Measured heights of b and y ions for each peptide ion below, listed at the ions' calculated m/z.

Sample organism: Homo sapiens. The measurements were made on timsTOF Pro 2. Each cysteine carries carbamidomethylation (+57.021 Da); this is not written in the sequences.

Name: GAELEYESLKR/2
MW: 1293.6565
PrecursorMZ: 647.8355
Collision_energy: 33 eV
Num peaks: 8
371.193 100 b_4
503.330 52 y_4
632.373 15 y_5
663.298 56 b_6
795.436 63 y_6
924.479 15 y_7
1037.563 19 y_8
1166.605 15 y_9

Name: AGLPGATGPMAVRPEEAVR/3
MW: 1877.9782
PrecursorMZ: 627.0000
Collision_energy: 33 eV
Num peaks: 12
345.224 99 y_3
579.308 99 y_10++
603.310 31 y_5
627.835 84 y_11++
656.346 67 y_12++
700.362 51 y_6
706.869 83 y_13++
742.388 100 y_14++
770.899 57 y_15++
819.425 99 y_16++
856.464 69 y_7
904.478 59 y_18++

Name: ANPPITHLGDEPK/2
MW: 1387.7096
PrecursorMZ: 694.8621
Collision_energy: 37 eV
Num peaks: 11
244.166 26 y_2
493.277 27 b_5
545.257 100 y_5
658.341 27 y_6
731.383 52 b_7
795.400 13 y_7
896.447 62 y_8
1009.531 62 y_9
1106.584 41 y_10
1145.559 14 b_11
1203.637 56 y_11

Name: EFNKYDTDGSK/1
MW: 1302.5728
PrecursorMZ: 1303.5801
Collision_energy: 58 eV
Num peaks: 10
507.241 100 y_5
622.268 87 y_6
682.320 14 b_5
785.331 14 y_7
797.346 27 b_6
913.426 35 y_8
1013.421 49 b_8
1027.469 14 y_9
1070.443 52 b_9
1157.475 34 b_10

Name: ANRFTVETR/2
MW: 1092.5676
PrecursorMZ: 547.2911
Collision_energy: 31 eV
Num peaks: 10
276.167 69 y_2
342.188 23 b_3
405.209 39 y_3
504.278 38 y_4
590.305 28 b_5
605.325 48 y_5
689.373 15 b_6
752.394 53 y_6
818.416 100 b_7
919.463 7 b_8

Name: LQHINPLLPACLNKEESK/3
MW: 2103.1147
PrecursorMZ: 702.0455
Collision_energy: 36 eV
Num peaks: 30
234.145 22 y_2
303.672 74 b_5++
352.198 47 b_6++
367.688 37 y_6++
379.209 75 b_3
408.740 22 b_7++
465.282 39 b_8++
492.230 66 y_4
492.293 36 b_4
504.245 41 y_8++
539.763 62 y_9++
588.290 100 y_10++
606.336 74 b_5
620.325 9 y_5
644.832 35 y_11++
703.389 19 b_6
734.368 37 y_6
749.900 22 y_13++
816.473 47 b_7
847.452 50 y_7
863.464 9 y_15++
929.557 19 b_8
931.993 70 y_16++
935.996 29 b_16++
1007.483 12 y_8
1078.520 42 y_9
1097.647 8 b_10
1175.573 75 y_10
1498.793 20 y_13
1612.836 9 y_14

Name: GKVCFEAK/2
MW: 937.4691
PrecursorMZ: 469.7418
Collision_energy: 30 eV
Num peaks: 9
218.150 37 y_2
285.192 39 b_3
347.193 38 y_3
445.223 41 b_4
494.261 92 y_4
592.291 7 b_5
654.292 100 y_5
721.334 31 b_6
753.360 47 y_6

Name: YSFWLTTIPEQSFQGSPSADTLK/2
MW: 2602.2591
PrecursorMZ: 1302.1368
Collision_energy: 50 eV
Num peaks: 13
476.271 23 y_4
584.250 54 b_4
697.334 48 b_5
731.393 100 y_7
798.382 9 b_6
818.425 20 y_8
875.447 10 y_9
899.430 35 b_7
1003.505 21 y_10
1012.514 50 b_8
1238.609 11 b_10
1366.668 19 b_11
1591.760 71 y_15

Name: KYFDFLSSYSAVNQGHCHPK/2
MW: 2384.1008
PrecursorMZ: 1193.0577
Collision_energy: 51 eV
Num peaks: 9
541.255 100 y_4
701.329 28 b_5
814.413 13 b_6
1147.542 67 y_10
1234.575 44 y_11
1309.610 68 b_11
1408.678 37 b_12
1484.670 28 y_13
1684.786 49 y_15

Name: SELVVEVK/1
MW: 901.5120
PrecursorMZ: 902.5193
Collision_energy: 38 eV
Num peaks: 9
330.166 79 b_3
375.224 25 y_3
429.234 58 b_4
474.292 100 y_4
528.303 34 b_5
573.361 50 y_5
657.345 38 b_6
686.445 12 y_6
756.414 53 b_7

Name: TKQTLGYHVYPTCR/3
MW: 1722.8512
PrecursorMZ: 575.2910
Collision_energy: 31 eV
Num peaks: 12
335.150 58 y_2
436.197 100 y_3
465.246 15 b_8++
533.250 54 y_4
572.340 32 b_5
633.308 72 y_10++
696.313 30 y_5
747.862 27 y_12++
795.382 84 y_6
932.441 70 y_7
1152.526 36 y_9
1191.616 14 b_10

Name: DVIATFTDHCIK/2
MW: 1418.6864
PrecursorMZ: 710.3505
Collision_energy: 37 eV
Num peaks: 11
215.103 20 b_2
328.187 90 b_3
399.224 88 b_4
420.228 78 y_3
557.286 88 y_4
672.313 61 y_5
773.361 57 y_6
920.429 94 y_7
1021.477 49 y_8
1092.514 86 y_9
1205.598 100 y_10

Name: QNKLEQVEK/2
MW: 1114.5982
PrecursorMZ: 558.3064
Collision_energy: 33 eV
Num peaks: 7
276.155 73 y_2
375.224 98 y_3
484.288 22 b_4
613.330 100 b_5
632.325 84 y_5
745.409 51 y_6
873.504 45 y_7

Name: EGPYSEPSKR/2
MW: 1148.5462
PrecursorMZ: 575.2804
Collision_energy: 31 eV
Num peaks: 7
284.124 8 b_3
487.299 100 y_4
616.341 46 y_5
663.262 15 b_6
703.373 38 y_6
866.437 35 y_7
963.489 8 y_8